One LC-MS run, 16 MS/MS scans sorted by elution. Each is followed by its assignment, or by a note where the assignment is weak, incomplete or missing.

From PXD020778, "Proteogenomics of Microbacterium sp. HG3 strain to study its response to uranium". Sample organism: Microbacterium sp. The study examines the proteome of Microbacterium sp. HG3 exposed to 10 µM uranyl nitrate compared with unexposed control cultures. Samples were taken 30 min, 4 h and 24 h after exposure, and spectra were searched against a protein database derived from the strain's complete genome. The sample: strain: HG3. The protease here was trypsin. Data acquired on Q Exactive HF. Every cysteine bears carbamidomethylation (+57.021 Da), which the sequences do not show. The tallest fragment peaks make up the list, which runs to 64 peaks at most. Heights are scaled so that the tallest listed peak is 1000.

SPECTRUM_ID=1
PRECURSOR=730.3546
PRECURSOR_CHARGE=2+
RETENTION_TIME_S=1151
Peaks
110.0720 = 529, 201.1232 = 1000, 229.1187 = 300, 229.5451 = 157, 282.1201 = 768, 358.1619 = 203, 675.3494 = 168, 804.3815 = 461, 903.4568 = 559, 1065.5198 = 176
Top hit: DLEAQVEEKNER
Estimated probability: 0.90
Chemical formula: C59H98N18O25
Neutral mass: 1458.695 Da
Stretches of unproven order: D1-L2, A4-Q5, E8-R12
Explained peaks: 675.3494 (y5); 804.3815 (y6); 903.4568 (y7); 229.1187 (b2); 358.1619 (b3); 201.1232 (a2)

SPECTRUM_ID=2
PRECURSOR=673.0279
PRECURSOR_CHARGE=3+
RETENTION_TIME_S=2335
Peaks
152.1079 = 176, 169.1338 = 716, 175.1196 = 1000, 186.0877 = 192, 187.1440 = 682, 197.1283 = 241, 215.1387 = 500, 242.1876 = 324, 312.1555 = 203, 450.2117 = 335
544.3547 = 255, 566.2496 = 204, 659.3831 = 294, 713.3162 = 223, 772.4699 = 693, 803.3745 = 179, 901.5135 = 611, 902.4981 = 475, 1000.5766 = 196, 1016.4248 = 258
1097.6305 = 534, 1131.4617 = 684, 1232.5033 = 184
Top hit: LKM(+15.99)EIDSSPVEIDQLKR
Estimated probability: 0.99
Chemical formula: C86H149N23O30S
Neutral mass: 2016.062 Da
Stretches of unproven order: L1-K2, M3-S8, Q14-L15
Explained peaks: 175.1196 (y1); 152.1079 (y2^2); 544.3547 (y4); 659.3831 (y5); 772.4699 (y6); 901.5135 (y7); 1000.5766 (y8); 1097.6305 (y9); 242.1876 (b2); 169.1338 (internal PV-28); 197.1283 (internal PV)

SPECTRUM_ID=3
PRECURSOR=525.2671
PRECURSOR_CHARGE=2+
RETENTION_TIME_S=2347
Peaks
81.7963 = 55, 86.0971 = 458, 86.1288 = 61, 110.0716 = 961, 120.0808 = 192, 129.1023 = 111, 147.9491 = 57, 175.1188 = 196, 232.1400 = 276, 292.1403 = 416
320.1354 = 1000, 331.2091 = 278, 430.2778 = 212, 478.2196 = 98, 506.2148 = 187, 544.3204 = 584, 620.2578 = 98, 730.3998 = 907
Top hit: (-17.03)-QAHWNVVGR
Estimated probability: 0.99
Chemical formula: C47H68N16O12
Neutral mass: 1048.520 Da
Stretches of unproven order: Q1-H3
Explained peaks: 175.1188 (y1); 232.1400 (y2); 331.2091 (y3); 430.2778 (y4); 544.3204 (y5); 730.3998 (y6); 320.1354 (b3); 506.2148 (b4); 620.2578 (b5); 292.1403 (a3); 478.2196 (a4); 110.0716 (Imm-H)

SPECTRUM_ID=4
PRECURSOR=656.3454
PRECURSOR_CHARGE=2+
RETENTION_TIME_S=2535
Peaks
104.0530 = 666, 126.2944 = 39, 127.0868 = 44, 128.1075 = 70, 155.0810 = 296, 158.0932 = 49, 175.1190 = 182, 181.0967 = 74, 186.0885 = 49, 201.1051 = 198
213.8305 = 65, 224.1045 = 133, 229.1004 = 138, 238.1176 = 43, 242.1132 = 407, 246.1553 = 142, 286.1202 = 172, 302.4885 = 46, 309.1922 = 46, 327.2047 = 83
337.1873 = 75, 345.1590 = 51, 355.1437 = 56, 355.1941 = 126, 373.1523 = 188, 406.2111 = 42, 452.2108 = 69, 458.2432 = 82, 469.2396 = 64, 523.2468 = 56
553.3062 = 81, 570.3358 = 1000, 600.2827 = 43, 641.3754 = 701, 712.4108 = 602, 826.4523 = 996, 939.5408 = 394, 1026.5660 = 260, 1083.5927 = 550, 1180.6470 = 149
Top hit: MPGSLNAAPLNAR
Estimated probability: 0.99
Chemical formula: C55H94N18O17S
Neutral mass: 1310.676 Da
Stretches of unproven order: P9-N11
Explained peaks: 175.1190 (y1); 246.1553 (y2); 570.3358 (y5); 641.3754 (y6); 712.4108 (y7); 826.4523 (y8); 939.5408 (y9); 1026.5660 (y10); 1083.5927 (y11); 1180.6470 (y12); 229.1004 (b2); 286.1202 (b3); 373.1523 (b4); 600.2827 (b6); 158.0932 (y1-17); 553.3062 (y5-17); 355.1437 (b4-18); 201.1051 (a2); 345.1590 (a4); 127.0868 (internal PG-28); 155.0810 (internal PG); 186.0885 (internal NA); 224.1045 (internal PGS-18); 242.1132 (internal PGS); 469.2396 (internal PGSLN); 104.0530 (Imm-M)

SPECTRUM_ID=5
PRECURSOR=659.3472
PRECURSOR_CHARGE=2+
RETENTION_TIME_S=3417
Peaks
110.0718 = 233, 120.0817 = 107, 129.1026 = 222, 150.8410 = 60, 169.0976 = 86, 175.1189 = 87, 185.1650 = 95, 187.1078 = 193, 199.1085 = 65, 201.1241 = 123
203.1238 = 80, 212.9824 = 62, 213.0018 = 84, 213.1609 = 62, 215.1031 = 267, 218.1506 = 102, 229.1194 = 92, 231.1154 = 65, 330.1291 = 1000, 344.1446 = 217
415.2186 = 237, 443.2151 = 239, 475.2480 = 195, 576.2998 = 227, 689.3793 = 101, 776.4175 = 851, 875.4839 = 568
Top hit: VDDLVSLTGAEAK
Estimated probability: 0.99
Chemical formula: C56H96N14O22
Neutral mass: 1316.680 Da
Stretches of unproven order: V1-D2, G9-E11, A12-K13
Explained peaks: 218.1506 (y2); 475.2480 (y5); 576.2998 (y6); 689.3793 (y7); 776.4175 (y8); 875.4839 (y9); 215.1031 (b2); 330.1291 (b3); 443.2151 (b4); 129.1026 (y1-18); 201.1241 (y2-17); 187.1078 (a2); 415.2186 (a4); 185.1650 (internal LV-28); 213.1609 (internal LV); 229.1194 (internal DL); 344.1446 (internal DDL)

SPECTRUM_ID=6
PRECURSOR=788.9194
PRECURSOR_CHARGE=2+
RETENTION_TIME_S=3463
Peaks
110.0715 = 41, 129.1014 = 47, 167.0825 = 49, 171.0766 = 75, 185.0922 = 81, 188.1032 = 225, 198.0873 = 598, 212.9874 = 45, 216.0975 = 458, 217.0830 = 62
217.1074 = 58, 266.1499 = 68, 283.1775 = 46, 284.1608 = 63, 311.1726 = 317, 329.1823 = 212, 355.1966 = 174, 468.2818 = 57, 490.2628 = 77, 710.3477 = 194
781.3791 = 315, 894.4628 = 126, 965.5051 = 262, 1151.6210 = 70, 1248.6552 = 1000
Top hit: NTIPSVAIAGYTNAGK
Estimated probability: 0.99
Chemical formula: C69H113N19O23
Neutral mass: 1575.824 Da
Stretches of unproven order: N1-T2, P4-V6, G10-Y11, T12-K16
Explained peaks: 490.2628 (y5); 710.3477 (y7); 781.3791 (y8); 894.4628 (y9); 965.5051 (y10); 1248.6552 (y13); 216.0975 (b2); 329.1823 (b3); 129.1014 (y1-18); 198.0873 (b2-18); 311.1726 (b3-18); 188.1032 (a2); 167.0825 (internal PS-18); 185.0922 (internal PS); 266.1499 (internal PSV-18); 284.1608 (internal PSV); 355.1966 (internal PSVA); 468.2818 (internal PSVAI)

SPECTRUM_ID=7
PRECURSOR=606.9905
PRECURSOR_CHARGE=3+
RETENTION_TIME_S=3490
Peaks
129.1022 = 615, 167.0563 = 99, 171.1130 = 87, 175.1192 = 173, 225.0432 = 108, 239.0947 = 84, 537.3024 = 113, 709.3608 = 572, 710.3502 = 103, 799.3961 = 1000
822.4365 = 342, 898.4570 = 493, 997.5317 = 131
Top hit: LRDIADDVVLGDFKDK
Estimated probability: 0.90
Chemical formula: C80H131N21O27
Neutral mass: 1817.950 Da
Stretches of unproven order: L1-D7, G11-D12, F13-K16
Explained peaks: 537.3024 (y4); 709.3608 (y6); 822.4365 (y7); 799.3961 (b7); 898.4570 (b8); 997.5317 (b9); 129.1022 (y1-18); 171.1130 (internal LG)

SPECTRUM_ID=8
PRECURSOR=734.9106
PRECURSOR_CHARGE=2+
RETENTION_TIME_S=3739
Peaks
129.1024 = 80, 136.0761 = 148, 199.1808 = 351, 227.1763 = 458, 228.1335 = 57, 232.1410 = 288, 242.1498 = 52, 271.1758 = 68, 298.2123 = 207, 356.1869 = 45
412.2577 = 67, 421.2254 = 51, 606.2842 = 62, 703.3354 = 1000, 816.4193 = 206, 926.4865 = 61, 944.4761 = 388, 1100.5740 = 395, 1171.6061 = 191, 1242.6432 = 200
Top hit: LLAAGVQLPGTTDGR
Estimated probability: 0.99
Chemical formula: C63H109N19O21
Neutral mass: 1467.807 Da
Stretches of unproven order: G5-V6, G10-D13, G14-R15
Explained peaks: 232.1410 (y2); 606.2842 (y6); 703.3354 (y7); 816.4193 (y8); 944.4761 (y9); 1100.5740 (y11); 1171.6061 (y12); 1242.6432 (y13); 227.1763 (b2); 298.2123 (b3); 199.1808 (a2); 228.1335 (internal VQ); 242.1498 (internal QL)

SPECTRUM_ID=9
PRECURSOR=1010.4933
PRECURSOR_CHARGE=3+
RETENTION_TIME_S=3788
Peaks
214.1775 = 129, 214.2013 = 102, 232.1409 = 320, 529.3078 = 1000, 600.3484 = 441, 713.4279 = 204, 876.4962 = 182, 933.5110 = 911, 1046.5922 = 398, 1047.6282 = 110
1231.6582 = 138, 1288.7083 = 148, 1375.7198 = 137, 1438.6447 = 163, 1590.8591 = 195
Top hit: AKAAYDDADTVM(+15.99)AVNTSGGQIGYLAPTVGR with an M+1 precursor
Estimated probability: 0.90
Chemical formula: C129H206N36O46S
Neutral mass: 3028.458 Da (M+1 peak)
Stretches of unproven order: A1-V14, N15-T16, G19-Q20, P26-V28, G29-R30
Explained peaks: 232.1409 (y2); 529.3078 (y5); 600.3484 (y6); 713.4279 (y7); 876.4962 (y8); 933.5110 (y9); 1046.5922 (y10); 1231.6582 (y12); 1288.7083 (y13); 1375.7198 (y14); 1438.6447 (b14)

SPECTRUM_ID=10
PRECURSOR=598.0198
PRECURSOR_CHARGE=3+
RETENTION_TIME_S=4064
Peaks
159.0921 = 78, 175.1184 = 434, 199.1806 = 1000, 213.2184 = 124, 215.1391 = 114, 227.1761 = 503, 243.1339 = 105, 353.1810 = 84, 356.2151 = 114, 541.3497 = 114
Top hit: LLEIQVLGNDRPGIVR
Estimated probability: 0.90
Chemical formula: C79H138N24O23
Neutral mass: 1791.038 Da
Stretches of unproven order: I4-R11, P12-V15
Explained peaks: 175.1184 (y1); 541.3497 (y5); 227.1761 (b2); 356.2151 (b3); 199.1806 (a2); 215.1391 (internal LE-28); 243.1339 (internal LE)

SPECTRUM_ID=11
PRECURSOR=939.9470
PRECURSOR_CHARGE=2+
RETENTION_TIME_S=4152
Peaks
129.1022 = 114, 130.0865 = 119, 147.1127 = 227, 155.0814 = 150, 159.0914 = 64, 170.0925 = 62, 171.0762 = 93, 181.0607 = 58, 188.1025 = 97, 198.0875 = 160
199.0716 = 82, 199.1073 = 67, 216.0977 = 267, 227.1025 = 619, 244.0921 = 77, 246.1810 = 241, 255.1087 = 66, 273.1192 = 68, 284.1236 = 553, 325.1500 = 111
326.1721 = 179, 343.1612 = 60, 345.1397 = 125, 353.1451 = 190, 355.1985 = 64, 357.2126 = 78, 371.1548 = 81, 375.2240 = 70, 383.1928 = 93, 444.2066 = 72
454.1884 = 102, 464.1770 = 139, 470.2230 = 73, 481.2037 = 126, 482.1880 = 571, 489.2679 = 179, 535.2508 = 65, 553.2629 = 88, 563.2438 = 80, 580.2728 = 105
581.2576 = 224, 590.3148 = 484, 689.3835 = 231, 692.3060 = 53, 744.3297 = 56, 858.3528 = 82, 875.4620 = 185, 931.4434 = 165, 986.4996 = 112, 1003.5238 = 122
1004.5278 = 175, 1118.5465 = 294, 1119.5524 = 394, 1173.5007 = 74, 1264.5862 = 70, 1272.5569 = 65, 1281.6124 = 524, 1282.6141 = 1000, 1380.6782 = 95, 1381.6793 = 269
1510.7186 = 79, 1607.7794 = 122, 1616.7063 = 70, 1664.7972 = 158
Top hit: QSGPEVYDQWVTNEVK
Estimated probability: 0.99
Chemical formula: C83H123N21O29
Neutral mass: 1877.879 Da
Stretches of unproven order: Q1-S2, P4-E5
Explained peaks: 147.1127 (y1); 246.1810 (y2); 375.2240 (y3); 489.2679 (y4); 590.3148 (y5); 689.3835 (y6); 875.4620 (y7); 1003.5238 (y8); 1118.5465 (y9); 1281.6124 (y10); 1380.6782 (y11); 216.0977 (b2); 273.1192 (b3); 129.1022 (y1-18); 130.0865 (y1-17); 357.2126 (y3-18); 986.4996 (y8-17); 1264.5862 (y10-17); 198.0875 (b2-18); 199.0716 (b2-17); 255.1087 (b3-18); 353.1451 (b4-17); 481.2037 (b5-18); 482.1880 (b5-17); 580.2728 (b6-18); 581.2576 (b6-17); 1272.5569 (b11-17); 188.1025 (a2); 155.0814 (internal GP); 199.1073 (internal PE-28); 227.1025 (internal PE); 244.0921 (internal DQ); 284.1236 (internal GPE); 325.1500 (internal NEV-18); 326.1721 (internal PEV); 343.1612 (internal NEV); 345.1397 (internal TNE); 371.1548 (internal SGPE); 383.1928 (internal GPEV); 444.2066 (internal VTNE); 159.0914 (Imm-W); 1119.5524 (y9 M+1)

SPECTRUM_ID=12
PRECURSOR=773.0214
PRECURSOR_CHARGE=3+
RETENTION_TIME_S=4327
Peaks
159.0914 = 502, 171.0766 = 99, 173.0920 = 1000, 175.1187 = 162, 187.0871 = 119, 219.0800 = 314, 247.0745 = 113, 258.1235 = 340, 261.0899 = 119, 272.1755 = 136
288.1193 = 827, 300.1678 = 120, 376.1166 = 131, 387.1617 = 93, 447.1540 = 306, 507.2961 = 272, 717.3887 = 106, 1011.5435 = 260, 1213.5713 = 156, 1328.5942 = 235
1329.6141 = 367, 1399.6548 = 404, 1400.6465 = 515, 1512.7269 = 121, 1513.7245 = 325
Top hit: TADMEAWLADSDYNQVTMKK
Estimated probability: 0.90
Chemical formula: C99H153N25O35S2
Neutral mass: 2316.042 Da
Stretches of unproven order: T1-A2, M4-W7, S11-D12, Y13-V16, T17-K20
Explained peaks: 507.2961 (y4); 1011.5435 (y8); 1213.5713 (y10); 1328.5942 (y11); 1399.6548 (y12); 1512.7269 (y13); 173.0920 (b2); 288.1193 (b3); 717.3887 (y6-17); 219.0800 (internal DM-28); 247.0745 (internal DM); 258.1235 (internal AW); 261.0899 (internal ME); 376.1166 (internal DME); 447.1540 (internal ADME); 159.0914 (Imm-W); 1400.6465 (y12 M+1)

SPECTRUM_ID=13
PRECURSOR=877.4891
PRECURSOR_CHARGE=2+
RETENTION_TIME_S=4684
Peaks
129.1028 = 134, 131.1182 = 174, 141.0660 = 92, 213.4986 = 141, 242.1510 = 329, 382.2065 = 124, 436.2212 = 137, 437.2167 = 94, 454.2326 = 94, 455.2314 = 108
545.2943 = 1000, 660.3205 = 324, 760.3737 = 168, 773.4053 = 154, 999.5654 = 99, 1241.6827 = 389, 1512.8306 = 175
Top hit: LQGTLGANLLIDPATEK
Estimated probability: 0.90
Chemical formula: C77H132N20O26
Neutral mass: 1752.964 Da
Stretches of unproven order: L1-Q2, G3-L5, G6-N8, P13-K17
Explained peaks: 545.2943 (y5); 660.3205 (y6); 773.4053 (y7); 999.5654 (y9); 1241.6827 (y12); 1512.8306 (y15); 242.1510 (b2); 129.1028 (y1-18); 382.2065 (b4-18)

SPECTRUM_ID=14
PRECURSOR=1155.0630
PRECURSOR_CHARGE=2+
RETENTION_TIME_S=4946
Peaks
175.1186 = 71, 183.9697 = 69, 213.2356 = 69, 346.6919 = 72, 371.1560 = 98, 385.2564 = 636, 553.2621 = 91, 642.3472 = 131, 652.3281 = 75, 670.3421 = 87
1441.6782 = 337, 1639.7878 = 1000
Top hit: VPEGSSLPTPDDVDTLDADPLR
Estimated probability: 0.60
Neutral mass: 2308.111 Da
Explained peaks: 175.1186 (y1); 385.2564 (y3); 1441.6782 (y13); 1639.7878 (y15); 670.3421 (b7); 652.3281 (b7-18); 642.3472 (a7); 371.1560 (internal PEGS)

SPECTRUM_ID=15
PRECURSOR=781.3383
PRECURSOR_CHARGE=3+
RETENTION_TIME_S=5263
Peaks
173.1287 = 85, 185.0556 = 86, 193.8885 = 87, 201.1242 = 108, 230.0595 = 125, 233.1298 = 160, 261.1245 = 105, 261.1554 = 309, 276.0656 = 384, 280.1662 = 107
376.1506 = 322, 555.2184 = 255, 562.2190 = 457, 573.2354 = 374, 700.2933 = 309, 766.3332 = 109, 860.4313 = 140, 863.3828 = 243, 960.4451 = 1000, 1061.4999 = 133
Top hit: CDPSLPYDADFTPPFEGGDNK
Estimated probability: 0.90
Chemical formula: C103H144N24O37S
Neutral mass: 2340.993 Da
Stretches of unproven order: C1-D2, P3-L5, P6-F11, F15-D19, N20-K21
Explained peaks: 261.1554 (y2); 766.3332 (y7); 863.3828 (y8); 960.4451 (y9); 1061.4999 (y10); 276.0656 (b2); 573.2354 (b5); 555.2184 (b5-18); 173.1287 (internal SL-28); 201.1242 (internal SL); 233.1298 (internal PY-28); 261.1245 (internal PY); 376.1506 (internal PYD); 562.2190 (internal PYDAD)

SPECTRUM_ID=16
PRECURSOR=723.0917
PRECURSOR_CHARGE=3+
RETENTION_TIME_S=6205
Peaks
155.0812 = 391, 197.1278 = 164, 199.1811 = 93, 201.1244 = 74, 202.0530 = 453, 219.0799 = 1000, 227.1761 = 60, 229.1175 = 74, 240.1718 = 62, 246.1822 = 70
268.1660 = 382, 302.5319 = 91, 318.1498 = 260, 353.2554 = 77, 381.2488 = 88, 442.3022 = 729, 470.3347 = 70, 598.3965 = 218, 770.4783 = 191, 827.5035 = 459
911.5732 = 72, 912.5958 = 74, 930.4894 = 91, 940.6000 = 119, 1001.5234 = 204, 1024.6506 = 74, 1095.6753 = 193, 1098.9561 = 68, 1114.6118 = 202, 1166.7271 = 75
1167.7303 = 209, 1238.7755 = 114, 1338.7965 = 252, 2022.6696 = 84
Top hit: VGTVNVSTTAAIIIGATGVPVVK
Estimated probability: 0.90
Chemical formula: C97H171N25O30
Neutral mass: 2166.253 Da
Stretches of unproven order: V1-A10, A16-T17, G18-V19, P20-V21, V22-K23
Explained peaks: 246.1822 (y2); 442.3022 (y4); 598.3965 (y6); 770.4783 (y8); 827.5035 (y9); 930.4894 (b10); 1001.5234 (b11); 1114.6118 (b12)
Another precursor seems to contribute: AM(+15.99)VEPGLITAAALDAVRPLIK, 3+, precursor 722.42. Ions: 219.0799 (b2); 318.1498 (b3); 470.3347 (y4); 911.5732 (y8); 1024.6506 (y9); 1166.7271 (y11)